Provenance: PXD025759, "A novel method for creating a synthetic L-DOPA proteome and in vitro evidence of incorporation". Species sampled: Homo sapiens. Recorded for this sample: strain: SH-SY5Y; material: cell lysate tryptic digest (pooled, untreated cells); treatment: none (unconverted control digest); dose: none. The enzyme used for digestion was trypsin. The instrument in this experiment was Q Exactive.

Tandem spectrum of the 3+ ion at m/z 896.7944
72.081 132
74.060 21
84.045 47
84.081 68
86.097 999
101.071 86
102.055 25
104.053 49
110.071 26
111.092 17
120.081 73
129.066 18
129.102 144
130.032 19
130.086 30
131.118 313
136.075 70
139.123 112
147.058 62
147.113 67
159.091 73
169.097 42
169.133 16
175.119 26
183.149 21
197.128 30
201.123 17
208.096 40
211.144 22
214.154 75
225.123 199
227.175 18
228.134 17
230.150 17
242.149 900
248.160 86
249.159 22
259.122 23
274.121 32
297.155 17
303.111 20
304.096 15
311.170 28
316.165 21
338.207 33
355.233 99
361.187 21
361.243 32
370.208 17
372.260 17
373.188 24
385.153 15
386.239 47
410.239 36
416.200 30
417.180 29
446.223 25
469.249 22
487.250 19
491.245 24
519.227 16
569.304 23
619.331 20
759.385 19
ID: LQIQC[Propionamide]VVEDDKVGTDLLEEEITK
Reliability: fairly high
Calculated monoisotopic mass: 2687.3575 Da | Mass error: +1.4 ppm | Share of listed intensity explained: 69% | Bond coverage: 6 of 22 | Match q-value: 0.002 | Protein's organism: Homo sapiens | Observed mass: 2687.361 Da
Annotation:
  72.08 immonium V
  74.06 y1(2+)
  84.05 immonium E-H2O
  84.08 immonium K-NH3
  86.10 immonium L/I
  101.07 immonium Q
  102.06 immonium E
  129.10 y1-H2O
  130.09 y1-NH3
  147.11 y1
  214.15 a2
  225.12 b2-NH3
  227.18 int(LL)
  230.15 y2-H2O
  242.15 b2
  248.16 y2
  274.12 int(C[Propionamide]V)
  303.11 int(QC[Propionamide])
  338.21 b3-NH3
  355.23 b3
  361.24 y3
  370.21 int(QIQ)
  373.19 int(C[Propionamide]VV)
  386.24 int(KVGT)
  619.33 y5